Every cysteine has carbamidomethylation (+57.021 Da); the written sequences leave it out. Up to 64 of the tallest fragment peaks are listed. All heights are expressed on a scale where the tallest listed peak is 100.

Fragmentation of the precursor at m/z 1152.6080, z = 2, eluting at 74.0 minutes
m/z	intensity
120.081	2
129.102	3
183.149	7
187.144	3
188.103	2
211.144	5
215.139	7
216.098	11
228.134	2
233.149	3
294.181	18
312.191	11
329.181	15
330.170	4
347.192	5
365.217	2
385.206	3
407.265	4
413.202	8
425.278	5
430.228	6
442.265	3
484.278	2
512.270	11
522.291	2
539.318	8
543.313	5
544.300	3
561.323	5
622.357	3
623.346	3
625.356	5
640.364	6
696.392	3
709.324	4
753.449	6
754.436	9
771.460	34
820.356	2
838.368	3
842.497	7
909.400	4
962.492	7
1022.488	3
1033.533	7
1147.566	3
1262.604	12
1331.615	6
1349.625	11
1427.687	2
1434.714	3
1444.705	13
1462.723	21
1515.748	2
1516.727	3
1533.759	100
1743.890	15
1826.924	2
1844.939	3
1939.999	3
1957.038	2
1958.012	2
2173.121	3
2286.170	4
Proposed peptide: [-17.0265]-QSTLVIAEHANDSLAPITLNTI
How sure: 0.99
Formula: C101H166N26O35 | Intensity explained: 91% | From protein: Electron transfer flavoprotein subunit alpha, mitochondrial (ETFA, P13804) | Location: 20-41 | Taxon: Homo sapiens | Residues the ladder does not order: Q1-L4, E8-H9, P16-I17
Assigned peaks:
120.081	2	?
129.102	3	?
183.149	7	int(PI-CO)
187.144	3	?
188.103	2	int(NT-CO)
211.144	5	int(PI)
215.139	7	y2-H2O
216.098	11	int(NT)
228.134	2	int(LN)
233.149	3	y2
294.181	18	int(PIT-H2O)
312.191	11	int(PIT)
329.181	15	y3-H2O
330.170	4	y3-NH3
347.192	5	y3
365.217	2	?
385.206	3	a4
407.265	4	?
413.202	8	b4
425.278	5	int(PITL)
430.228	6	int(TLNT)
442.265	3	y4-H2O
484.278	2	a5
512.270	11	b5
522.291	2	?
539.318	8	int(PITLN)
543.313	5	y5-H2O
544.300	3	y5-NH3
561.323	5	y5
622.357	3	?
623.346	3	?
625.356	5	b6
640.364	6	int(PITLNT)
696.392	3	b7
709.324	4	?
753.449	6	y7-H2O
754.436	9	y7-NH3
771.460	34	y7
820.356	2	?
838.368	3	?
842.497	7	y8
909.400	4	?
962.492	7	b9
1022.488	3	?
1033.533	7	b10
1147.566	3	b11
1262.604	12	b12
1331.615	6	b13-H2O
1349.625	11	b13
1427.687	2	?
1434.714	3	a14
1444.705	13	b14-H2O
1462.723	21	b14
1515.748	2	b15-H2O
1516.727	3	b15-NH3
1533.759	100	b15
1743.890	15	b17
1826.924	2	b18-H2O
1844.939	3	b18
1939.999	3	b19-H2O
1957.038	2	?
1958.012	2	b19
2173.121	3	b21
2286.170	4	?

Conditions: Sample species: Homo sapiens. Note that the peptides were measured with no protease digestion. Measurements were performed with Q Exactive as the instrument.